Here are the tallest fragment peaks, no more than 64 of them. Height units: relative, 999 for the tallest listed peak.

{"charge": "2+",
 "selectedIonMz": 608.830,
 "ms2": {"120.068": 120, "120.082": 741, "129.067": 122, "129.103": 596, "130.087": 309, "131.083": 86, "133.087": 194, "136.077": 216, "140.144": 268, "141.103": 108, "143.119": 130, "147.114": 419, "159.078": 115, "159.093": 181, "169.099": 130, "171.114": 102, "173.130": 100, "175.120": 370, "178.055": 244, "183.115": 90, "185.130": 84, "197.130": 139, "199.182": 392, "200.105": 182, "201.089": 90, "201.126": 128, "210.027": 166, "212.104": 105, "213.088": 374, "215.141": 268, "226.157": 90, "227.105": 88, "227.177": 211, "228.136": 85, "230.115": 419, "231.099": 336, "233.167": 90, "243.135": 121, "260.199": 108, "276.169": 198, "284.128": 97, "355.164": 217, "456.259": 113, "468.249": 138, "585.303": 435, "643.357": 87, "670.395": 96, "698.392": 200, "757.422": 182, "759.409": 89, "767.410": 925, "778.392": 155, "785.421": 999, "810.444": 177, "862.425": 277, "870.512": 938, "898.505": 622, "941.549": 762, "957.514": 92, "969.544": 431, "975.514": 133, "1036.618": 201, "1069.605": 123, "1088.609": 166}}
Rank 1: RGLEELSLAQT
ID confidence: 99%
Chemical formula: C51H89N15O19; Monoisotopic mass: 1215.6459 Da; Bond coverage: 7 of 10; From protein: H(+)/Cl(-) exchange transporter 7 (CLCN7, P51798); Residues: 795-805; Species: Homo sapiens; Measured neutral mass: 1215.645 Da; Order taken from the database: R1-E4
Peaks accounted for: 120.068 = y1, 230.115 = y2-H2O, 231.099 = y2-NH3, 456.259 = b4, 585.303 = b5, 670.395 = a6, 698.392 = b6, 757.422 = a7, 767.410 = b7-H2O, 785.421 = b7, 870.512 = a8, 898.505 = b8, 941.549 = a9, 969.544 = b9

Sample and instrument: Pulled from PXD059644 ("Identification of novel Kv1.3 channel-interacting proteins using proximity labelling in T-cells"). Sample from Homo sapiens. The sample: strain: Jurkat clone E6-1; material: cells; medium: RPMI-1640 with 10% FBS. The protein sample was treated with trypsin for digestion. MS instrument: Q Exactive. Multiply charged fragments may be listed at their singly charged m/z, since the data were charge-deconvoluted.